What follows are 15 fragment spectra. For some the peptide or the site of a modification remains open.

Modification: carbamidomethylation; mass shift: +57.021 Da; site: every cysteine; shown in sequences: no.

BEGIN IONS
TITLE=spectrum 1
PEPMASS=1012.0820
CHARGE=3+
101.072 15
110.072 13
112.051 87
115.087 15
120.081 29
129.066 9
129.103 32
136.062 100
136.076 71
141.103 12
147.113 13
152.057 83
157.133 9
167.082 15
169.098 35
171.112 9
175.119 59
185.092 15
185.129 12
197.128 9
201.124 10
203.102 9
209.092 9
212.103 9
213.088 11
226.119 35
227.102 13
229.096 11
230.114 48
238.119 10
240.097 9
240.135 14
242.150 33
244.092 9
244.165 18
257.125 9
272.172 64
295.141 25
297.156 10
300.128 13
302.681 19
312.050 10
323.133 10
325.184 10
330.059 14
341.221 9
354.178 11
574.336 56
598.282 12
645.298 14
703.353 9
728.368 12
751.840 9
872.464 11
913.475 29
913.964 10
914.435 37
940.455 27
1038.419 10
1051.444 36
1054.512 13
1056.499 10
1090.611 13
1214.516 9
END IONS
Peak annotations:
ion	m/z
y1	175.119
y5	574.336
y11++	598.282
b5	645.298
b8	1051.444
b9	1214.516
y9-H3PO4	872.464
imm Q	101.072
imm Y	136.076
Candidates:
1. YPQQQYQDYPMTES(+79.97)PQAGTS(+79.97)PSSKR: 70%
2. YPQQQYQDYPMTES(+79.97)PQAGT(+79.97)SPSSKR: 10%
3. YPQQQYQDYPMT(+79.97)ESPQAGTS(+79.97)PSSKR: 5%
4. something else: 15%
The site of the modification is ambiguous.

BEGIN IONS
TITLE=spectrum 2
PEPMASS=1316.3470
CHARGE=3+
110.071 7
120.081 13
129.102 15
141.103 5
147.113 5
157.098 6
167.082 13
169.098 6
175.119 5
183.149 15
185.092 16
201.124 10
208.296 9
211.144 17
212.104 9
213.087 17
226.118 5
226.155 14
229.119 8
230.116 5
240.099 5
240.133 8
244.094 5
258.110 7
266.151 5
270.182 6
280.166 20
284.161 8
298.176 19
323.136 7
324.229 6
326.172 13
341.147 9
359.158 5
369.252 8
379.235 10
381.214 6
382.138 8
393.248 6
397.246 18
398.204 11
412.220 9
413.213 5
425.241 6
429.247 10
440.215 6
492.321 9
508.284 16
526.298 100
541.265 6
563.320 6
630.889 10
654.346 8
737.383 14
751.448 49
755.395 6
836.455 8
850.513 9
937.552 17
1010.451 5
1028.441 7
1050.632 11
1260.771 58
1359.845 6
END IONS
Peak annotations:
ion	m/z
y1	147.113
y4	429.247
y5	526.298
y7	751.448
y8	850.513
y9	937.552
y10	1050.632
y12	1260.771
y12++	630.889
y13	1359.845
b2	201.124
b3	382.138
y1-H2O	129.102
y4-NH3	412.220
b3-H3PO4	284.161
b4-H3PO4	381.214
int(PS-CO)	157.098
int(PS-H2O)	167.082
int(PI-CO)	183.149
int(PS)	185.092
int(PI)	211.144
int(QT-H2O)	212.104
int(PD)	213.087
int(PK)	226.155
int(DI)	229.119
int(QT)	230.116
int(EQ-H2O)	240.099
int(NE)	244.094
int(EQ)	258.110
int(PSI-H2O)	280.166
int(PSI)	298.176
int(PIL)	324.229
int(PDI)	326.172
int(QET-H2O)	341.147
int(QET)	359.158
int(IVPS)	397.246
int(PDIV)	425.241
int(PSINE)	541.265
int(PSIVEQ)	654.346
Candidates:
1. SLT(+79.97)PSINEEQETPDIVPSIVEQTVPILSVPKPPGQK: 50%
2. SLTPSINEEQETPDIVPS(+79.97)IVEQTVPILSVPKPPGQK: 10%
3. SLTPSINEEQET(+79.97)PDIVPSIVEQTVPILSVPKPPGQK: 10%
4. S(+79.97)LTPSINEEQETPDIVPSIVEQTVPILSVPKPPGQK: 5%
5. something else: 25%
The site of the modification is ambiguous.

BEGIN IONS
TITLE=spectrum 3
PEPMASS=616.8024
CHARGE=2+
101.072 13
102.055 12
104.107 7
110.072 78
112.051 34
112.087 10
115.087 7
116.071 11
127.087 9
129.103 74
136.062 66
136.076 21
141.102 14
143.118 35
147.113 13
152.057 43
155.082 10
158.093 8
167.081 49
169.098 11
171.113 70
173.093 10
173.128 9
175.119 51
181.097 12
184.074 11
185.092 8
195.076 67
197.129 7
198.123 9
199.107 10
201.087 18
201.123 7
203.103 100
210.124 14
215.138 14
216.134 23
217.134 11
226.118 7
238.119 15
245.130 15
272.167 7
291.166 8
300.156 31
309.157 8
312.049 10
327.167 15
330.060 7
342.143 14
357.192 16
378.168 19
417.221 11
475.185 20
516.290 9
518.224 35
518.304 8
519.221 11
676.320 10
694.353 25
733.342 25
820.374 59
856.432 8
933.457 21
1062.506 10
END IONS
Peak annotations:
ion	m/z
y1	175.119
y3	417.221
y4	516.290
y5	676.320
y6	733.342
y7	820.374
y8	933.457
y9	1062.506
b2	171.113
b3	300.156
y1-NH3	158.093
a2	143.118
imm Q	101.072
imm E	102.055
imm R-NH3	112.087
Candidates:
1. VAELSGCVNQR: 90%

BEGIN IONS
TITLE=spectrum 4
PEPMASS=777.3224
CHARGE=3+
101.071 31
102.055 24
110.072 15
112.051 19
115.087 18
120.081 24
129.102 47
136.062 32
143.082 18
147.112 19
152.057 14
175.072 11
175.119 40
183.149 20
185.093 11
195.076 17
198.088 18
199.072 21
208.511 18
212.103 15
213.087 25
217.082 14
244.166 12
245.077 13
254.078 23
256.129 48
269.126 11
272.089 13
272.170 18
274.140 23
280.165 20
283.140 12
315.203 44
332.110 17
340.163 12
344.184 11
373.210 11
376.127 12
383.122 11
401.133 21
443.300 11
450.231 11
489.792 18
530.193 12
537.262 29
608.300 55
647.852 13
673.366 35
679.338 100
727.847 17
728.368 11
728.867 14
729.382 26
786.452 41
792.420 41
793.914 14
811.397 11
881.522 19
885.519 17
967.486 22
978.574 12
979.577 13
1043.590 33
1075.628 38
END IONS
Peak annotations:
ion	m/z
y1	175.119
y4	450.231
y5	537.262
y6	608.300
y7	679.338
y8	792.420
y13++	727.847
b2	217.082
y14-H3PO4++	729.382
y15-H3PO4++	793.914
b2-H2O	199.072
b4-H3PO4	401.133
a1	102.055
imm F	120.081
Candidates:
1. (+42.01)-SSS(+79.97)DFETERS(+79.97)PLLAASTSSR: 70%
2. (+42.01)-SS(+79.97)SDFETERS(+79.97)PLLAASTSSR: 10%
3. (+42.01)-S(+79.97)SSDFETERS(+79.97)PLLAASTSSR: 10%
The site of the modification is ambiguous.

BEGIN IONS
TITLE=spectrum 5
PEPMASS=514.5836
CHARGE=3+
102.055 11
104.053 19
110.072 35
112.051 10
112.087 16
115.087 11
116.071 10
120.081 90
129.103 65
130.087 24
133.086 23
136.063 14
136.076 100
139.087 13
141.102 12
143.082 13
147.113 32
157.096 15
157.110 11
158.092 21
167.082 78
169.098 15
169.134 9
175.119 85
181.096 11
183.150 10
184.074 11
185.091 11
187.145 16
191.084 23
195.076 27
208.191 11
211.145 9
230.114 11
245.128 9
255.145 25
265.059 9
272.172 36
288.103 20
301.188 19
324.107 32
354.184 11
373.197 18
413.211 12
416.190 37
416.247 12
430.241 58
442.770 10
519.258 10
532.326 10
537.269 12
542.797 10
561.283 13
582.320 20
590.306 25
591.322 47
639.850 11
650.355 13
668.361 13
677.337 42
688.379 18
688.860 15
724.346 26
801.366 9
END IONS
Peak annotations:
ion	m/z
y1	175.119
y2	272.172
y5	590.306
y6	677.337
y1-H2O	157.110
y1-NH3	158.092
y2-NH3	255.145
b7-H3PO4	668.361
int(GFNP)	416.190
imm R-NH3	112.087
imm F	120.081
Candidates:
1. IS(+79.97)PTSSIVSGFNPR: 55%
2. ISPTSS(+79.97)IVSGFNPR: 15%
3. ISPT(+79.97)SSIVSGFNPR: 5%
4. ISPTS(+79.97)SIVSGFNPR: 5%
The site of the modification is ambiguous.

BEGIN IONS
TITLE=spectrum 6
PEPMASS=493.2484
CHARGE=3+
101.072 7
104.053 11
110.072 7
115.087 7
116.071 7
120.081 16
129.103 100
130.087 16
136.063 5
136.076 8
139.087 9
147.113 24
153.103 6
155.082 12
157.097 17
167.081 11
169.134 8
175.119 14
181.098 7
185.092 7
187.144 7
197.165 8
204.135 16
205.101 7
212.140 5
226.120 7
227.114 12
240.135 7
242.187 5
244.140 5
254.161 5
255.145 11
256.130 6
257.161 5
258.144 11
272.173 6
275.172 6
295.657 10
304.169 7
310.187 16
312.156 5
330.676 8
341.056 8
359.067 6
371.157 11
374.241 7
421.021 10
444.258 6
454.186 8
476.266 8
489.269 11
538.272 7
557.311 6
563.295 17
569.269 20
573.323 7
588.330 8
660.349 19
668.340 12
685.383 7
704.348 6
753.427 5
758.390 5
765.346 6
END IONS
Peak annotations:
ion	m/z
y1	147.113
y2	275.172
y3	374.241
y4	489.269
y6	685.383
b2	242.187
y1-H2O	129.103
y1-NH3	130.087
y2-H2O	257.161
y2-NH3	258.144
imm Q	101.072
Candidates:
1. KLPGTDT(+79.97)PVDVQK: 85%
2. something else: 15%

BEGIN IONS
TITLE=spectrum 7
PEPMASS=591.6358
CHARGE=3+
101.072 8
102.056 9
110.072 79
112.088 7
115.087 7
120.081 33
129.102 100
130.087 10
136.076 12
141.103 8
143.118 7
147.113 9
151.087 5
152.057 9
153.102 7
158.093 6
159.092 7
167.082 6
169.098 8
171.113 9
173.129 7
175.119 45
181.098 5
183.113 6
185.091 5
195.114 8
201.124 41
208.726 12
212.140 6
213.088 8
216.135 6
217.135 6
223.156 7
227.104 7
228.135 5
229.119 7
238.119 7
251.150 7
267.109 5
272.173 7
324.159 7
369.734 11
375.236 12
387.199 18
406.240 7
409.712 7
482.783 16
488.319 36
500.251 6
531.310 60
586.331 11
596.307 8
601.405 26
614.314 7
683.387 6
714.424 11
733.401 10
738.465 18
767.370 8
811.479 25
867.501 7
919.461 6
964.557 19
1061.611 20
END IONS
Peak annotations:
ion	m/z
y1	175.119
y3	375.236
y4	488.319
y5	601.405
y6	738.465
y6++	369.734
y7	867.501
y8	964.557
y8++	482.783
y9	1061.611
y9++	531.310
y1-NH3	158.093
b2-H3PO4	212.140
b6-H3PO4	614.314
int(IS-CO)	173.129
int(IS-H2O)	183.113
int(PP)	195.114
int(IS)	201.124
int(HI-CO)	223.156
int(EP)	227.104
int(VE)	229.119
int(HI)	251.150
int(EH)	267.109
imm E	102.056
imm H	110.072
imm R-NH3	112.088
Candidates:
1. KT(+79.97)SSVEPPEHIISLR: 35%
2. KTS(+79.97)SVEPPEHIISLR: 35%
3. KTSS(+79.97)VEPPEHIISLR: 25%
The site of the modification is ambiguous.

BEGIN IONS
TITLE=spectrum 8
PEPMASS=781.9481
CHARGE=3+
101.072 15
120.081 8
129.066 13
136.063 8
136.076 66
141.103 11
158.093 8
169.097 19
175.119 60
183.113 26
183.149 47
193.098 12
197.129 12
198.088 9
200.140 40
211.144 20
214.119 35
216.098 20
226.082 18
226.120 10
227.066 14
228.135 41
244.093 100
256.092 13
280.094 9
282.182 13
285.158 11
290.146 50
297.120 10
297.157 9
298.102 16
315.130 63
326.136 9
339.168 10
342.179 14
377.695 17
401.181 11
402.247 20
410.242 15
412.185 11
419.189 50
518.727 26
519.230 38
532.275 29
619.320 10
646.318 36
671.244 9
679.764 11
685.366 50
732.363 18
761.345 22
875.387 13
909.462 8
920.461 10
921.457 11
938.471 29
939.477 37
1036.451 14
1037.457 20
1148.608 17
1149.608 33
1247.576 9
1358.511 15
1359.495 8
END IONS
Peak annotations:
ion	m/z
y1	175.119
y2	290.146
y3	419.189
y4	532.275
y5	646.318
y6	761.345
y7	875.387
b2	129.066
b3	228.135
b4	342.179
y1-NH3	158.093
y3-H2O	401.181
a2	101.072
a3	200.140
int(AVN)	285.158
imm Y	136.076
Candidates:
1. GAVNIDGYDS(+79.97)DS(+79.97)DNDNLEDR: 80%
2. GAVNIDGY(+79.97)DSDS(+79.97)DNDNLEDR: 10%
3. GAVNIDGY(+79.97)DS(+79.97)DSDNDNLEDR: 5%
The site of the modification is ambiguous.

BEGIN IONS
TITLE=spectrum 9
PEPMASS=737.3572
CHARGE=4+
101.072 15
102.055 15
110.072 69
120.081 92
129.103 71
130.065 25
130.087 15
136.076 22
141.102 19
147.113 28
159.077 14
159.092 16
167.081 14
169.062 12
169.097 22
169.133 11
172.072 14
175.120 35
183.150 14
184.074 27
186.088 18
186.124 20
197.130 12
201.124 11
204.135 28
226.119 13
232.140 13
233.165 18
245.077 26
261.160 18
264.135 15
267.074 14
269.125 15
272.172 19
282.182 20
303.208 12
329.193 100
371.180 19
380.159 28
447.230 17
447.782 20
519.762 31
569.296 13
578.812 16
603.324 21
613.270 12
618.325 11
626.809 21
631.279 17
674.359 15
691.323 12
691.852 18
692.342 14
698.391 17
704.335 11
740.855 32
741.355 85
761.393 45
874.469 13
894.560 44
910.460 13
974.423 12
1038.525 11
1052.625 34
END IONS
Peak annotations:
ion	m/z
y1	147.113
y2	204.135
y3	303.208
y8	894.560
y8++	447.782
y10	1052.625
y13++	698.391
b2	186.088
y1-H2O	129.103
y1-NH3	130.087
y2-H2O	186.124
b2-NH3	169.062
b3-H3PO4	269.125
b8-H3PO4	910.460
imm Q	101.072
imm E	102.055
imm W	159.092
Candidates:
1. ANT(+79.97)IRDWATGDGNVDEVGTPQRPIVGK: 85%
2. ANTIRDWAT(+79.97)GDGNVDEVGTPQRPIVGK: 5%
The site of the modification is ambiguous.

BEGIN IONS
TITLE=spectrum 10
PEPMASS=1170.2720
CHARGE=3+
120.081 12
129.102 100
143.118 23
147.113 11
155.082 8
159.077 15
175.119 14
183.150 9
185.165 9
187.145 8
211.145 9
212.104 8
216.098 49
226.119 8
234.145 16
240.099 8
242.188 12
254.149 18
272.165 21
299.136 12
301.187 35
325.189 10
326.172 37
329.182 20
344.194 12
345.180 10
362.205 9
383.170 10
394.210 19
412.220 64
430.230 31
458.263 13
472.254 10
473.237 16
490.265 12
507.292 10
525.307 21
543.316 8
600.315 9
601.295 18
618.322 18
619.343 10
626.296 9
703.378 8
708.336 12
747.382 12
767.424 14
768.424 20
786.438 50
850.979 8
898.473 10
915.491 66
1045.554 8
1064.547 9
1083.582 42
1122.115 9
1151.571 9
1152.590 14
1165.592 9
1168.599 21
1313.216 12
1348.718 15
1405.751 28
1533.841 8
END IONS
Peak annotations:
ion	m/z
y1	147.113
y2	234.145
y3	362.205
y4	490.265
y5	618.322
y8	915.491
y10	1083.582
b2	159.077
b3	216.098
b4	329.182
b5	430.230
b6	543.316
b8	786.438
b12	1168.599
b15++	747.382
y1-H2O	129.102
y3-H2O	344.194
y3-NH3	345.180
y4-H2O	472.254
y4-NH3	473.237
y5-H2O	600.315
y5-NH3	601.295
y8-NH3	898.473
y13-H3PO4	1348.718
y14-H3PO4	1405.751
y14-H3PO4++	703.378
y15-H3PO4	1533.841
y15-H3PO4++	767.424
y22-H3PO4++	1122.115
y26-H3PO4++	1313.216
b5-H2O	412.220
b6-H2O	525.307
b8-H2O	768.424
b12-NH3	1151.571
a4	301.187
int(GP)	155.082
int(PL-CO)	183.150
int(PL)	211.145
int(PN)	212.104
int(IK)	242.188
int(GPV)	254.149
int(NPL)	325.189
int(PLD)	326.172
int(PNGN)	383.170
int(TIKD)	458.263
Candidates:
1. SAGITIKDPNGNPLDLSAIKGPVS(+79.97)PAPSIQQQSK: 99%

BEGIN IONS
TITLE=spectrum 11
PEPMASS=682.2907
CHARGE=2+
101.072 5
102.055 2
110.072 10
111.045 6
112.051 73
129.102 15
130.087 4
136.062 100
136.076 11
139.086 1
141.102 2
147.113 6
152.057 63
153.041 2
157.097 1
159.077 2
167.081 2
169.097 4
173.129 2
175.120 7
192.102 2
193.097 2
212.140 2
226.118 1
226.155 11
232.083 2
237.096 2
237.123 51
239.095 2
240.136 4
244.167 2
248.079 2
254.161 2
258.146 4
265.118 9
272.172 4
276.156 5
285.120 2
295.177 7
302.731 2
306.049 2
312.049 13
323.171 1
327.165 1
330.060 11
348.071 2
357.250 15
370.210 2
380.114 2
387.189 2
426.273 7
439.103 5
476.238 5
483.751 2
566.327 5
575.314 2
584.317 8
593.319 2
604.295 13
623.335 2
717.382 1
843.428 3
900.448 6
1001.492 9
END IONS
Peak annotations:
ion	m/z
y1	147.113
y2	276.156
y4	476.238
y6	604.295
y7	717.382
b2	265.118
y1-H2O	129.102
y1-NH3	130.087
y2-H2O	258.146
y3-H2O	387.189
y9-H3PO4	843.428
y10-H3PO4	900.448
y11-H3PO4	1001.492
a2	237.123
imm E	102.055
imm Y	136.076
Candidates:
1. TYTGGS(+79.97)IGAAEEK: 65%
2. TYT(+79.97)GGSIGAAEEK: 35%
The site of the modification is ambiguous.

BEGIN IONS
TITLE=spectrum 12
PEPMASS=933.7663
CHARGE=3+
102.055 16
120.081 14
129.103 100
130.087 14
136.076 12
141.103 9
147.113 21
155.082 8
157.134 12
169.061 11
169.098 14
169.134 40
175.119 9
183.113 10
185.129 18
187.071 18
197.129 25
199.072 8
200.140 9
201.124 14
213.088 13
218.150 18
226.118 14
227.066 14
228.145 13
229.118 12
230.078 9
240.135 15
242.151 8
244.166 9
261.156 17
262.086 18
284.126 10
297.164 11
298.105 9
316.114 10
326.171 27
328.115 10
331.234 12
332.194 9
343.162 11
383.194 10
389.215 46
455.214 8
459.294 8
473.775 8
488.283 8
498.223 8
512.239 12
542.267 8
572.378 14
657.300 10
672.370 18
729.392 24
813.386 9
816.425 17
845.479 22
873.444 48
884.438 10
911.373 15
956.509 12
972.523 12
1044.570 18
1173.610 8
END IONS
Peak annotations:
ion	m/z
y1	147.113
y2	218.150
y3	331.234
y4	459.294
y5	572.378
y8	845.479
y10	1044.570
y11	1173.610
b2	228.145
y1-H2O	129.103
y1-NH3	130.087
y2-H2O	200.140
y2-NH3	201.124
y9-NH3	956.509
b3-H3PO4	297.164
b6-H3PO4	542.267
imm E	102.055
Candidates:
1. RAS(+79.97)SSANGVM(+15.99)NINDLEAQGTDLQIAK: 40%
2. RASSS(+79.97)ANGVM(+15.99)NINDLEAQGTDLQIAK: 25%
3. RASS(+79.97)SANGVM(+15.99)NINDLEAQGTDLQIAK: 25%
The site of the modification is ambiguous.

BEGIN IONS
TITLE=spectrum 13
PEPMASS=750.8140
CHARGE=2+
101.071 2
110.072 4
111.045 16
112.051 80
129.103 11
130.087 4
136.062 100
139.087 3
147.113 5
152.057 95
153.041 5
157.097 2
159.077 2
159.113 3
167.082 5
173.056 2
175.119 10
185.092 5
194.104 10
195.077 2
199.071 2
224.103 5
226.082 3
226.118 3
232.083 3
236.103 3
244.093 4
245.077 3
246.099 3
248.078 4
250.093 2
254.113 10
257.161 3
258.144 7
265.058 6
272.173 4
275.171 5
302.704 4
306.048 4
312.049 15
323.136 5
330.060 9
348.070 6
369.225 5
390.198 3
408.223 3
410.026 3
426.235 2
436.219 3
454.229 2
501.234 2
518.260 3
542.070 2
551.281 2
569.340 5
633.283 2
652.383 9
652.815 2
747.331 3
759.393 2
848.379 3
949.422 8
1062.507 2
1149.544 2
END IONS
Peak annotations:
ion	m/z
y1	147.113
y2	275.171
y3	390.198
y4	518.260
y5	633.283
y6	747.331
y7	848.379
y8	949.422
y9	1062.507
y10	1149.544
b2	265.058
y1-H2O	129.103
y1-NH3	130.087
y2-H2O	257.161
y2-NH3	258.144
y4-NH3	501.234
b2-H3PO4	167.082
b3-H3PO4	254.113
b5-H3PO4	454.229
imm Q	101.071
Candidates:
1. S(+79.97)PSSITTNDQDQK: 85%
2. something else: 15%

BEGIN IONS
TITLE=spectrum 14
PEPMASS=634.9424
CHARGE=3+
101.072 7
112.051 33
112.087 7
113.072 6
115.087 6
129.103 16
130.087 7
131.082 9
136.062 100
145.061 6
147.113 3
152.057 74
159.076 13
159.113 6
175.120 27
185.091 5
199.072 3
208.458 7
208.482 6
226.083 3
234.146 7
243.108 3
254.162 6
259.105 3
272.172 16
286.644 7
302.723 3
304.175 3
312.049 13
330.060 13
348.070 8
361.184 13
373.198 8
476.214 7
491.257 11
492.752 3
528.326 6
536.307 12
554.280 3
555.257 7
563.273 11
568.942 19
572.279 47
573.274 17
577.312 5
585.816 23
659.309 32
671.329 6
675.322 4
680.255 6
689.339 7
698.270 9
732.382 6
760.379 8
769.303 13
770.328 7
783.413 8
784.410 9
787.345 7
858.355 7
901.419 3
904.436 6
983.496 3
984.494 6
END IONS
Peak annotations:
ion	m/z
y1	175.120
y3	361.184
y5	572.279
y5++	286.644
y6	659.309
y8	901.419
b2	304.175
b8	858.355
y5-NH3	555.257
b3-H3PO4	373.198
b6-H2O	698.270
b7-H3PO4	689.339
b7-H2O	769.303
b8-H3PO4	760.379
b10-H3PO4	904.436
int(SGN)	259.105
imm Q	101.072
imm R-NH3	112.087
Candidates:
1. RFS(+79.97)GSTAASGNQSPNGER: 70%
2. RFSGS(+79.97)TAASGNQSPNGER: 25%
The site of the modification is ambiguous.

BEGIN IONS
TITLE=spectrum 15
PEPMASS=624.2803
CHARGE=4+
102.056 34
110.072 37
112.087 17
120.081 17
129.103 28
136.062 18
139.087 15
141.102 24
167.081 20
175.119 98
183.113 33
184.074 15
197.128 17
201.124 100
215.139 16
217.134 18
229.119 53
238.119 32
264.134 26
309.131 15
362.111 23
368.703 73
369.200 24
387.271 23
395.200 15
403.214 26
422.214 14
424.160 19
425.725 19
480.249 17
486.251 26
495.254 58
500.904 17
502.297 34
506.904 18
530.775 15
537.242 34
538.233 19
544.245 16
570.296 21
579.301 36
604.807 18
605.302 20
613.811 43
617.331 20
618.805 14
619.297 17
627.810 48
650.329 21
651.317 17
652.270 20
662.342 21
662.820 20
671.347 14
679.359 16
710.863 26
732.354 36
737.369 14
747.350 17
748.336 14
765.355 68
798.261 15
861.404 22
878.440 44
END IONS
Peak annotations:
ion	m/z
y1	175.119
y6++	368.703
y9++	544.245
b2	229.119
b6	651.317
b7	765.355
b8	878.440
y7-H3PO4++	403.214
y9-H3PO4++	495.254
y10-H3PO4++	530.775
y11-H3PO4++	579.301
b7-H2O	747.350
a2	201.124
int(GHN)	309.131
int(PPS(+79.97))	362.111
int(GHNL)	422.214
int(DGHN)	424.160
imm H	110.072
imm R-NH3	112.087
Candidates:
1. LDLDGHNLPPS(+79.97)PAPSS(+79.97)PHNGRR: 85%
2. something else: 15%

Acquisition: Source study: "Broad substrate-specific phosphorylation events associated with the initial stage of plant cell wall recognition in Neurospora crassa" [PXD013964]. Organism(s): Neurospora crassa. Cleaved with trypsin. These spectra were measured on Q Exactive.